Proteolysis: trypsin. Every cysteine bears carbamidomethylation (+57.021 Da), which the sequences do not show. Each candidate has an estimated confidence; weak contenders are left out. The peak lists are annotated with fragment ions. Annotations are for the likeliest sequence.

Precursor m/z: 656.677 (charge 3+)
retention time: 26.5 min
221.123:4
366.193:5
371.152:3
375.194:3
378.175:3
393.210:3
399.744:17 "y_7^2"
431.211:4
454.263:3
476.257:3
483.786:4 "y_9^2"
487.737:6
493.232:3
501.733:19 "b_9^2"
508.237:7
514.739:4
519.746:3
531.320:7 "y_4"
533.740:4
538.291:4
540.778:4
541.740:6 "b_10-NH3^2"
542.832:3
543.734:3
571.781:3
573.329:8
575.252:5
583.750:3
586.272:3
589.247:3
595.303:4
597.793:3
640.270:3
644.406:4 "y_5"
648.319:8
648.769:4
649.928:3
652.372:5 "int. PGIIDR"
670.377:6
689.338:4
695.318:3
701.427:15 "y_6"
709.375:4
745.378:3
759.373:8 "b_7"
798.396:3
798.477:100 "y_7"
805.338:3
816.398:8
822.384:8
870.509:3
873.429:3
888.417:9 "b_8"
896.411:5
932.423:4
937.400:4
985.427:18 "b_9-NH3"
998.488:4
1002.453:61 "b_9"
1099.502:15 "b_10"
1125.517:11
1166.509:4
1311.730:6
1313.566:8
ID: ADGYRPVENPAPGIIDRK - strong, 90%
PTMs: none | Elemental formula: C86H138N26O27 | Explained intensity: 58% | Cleavages seen: 8 of 17 | Stretches of unproven order: A1-V7, I15-K18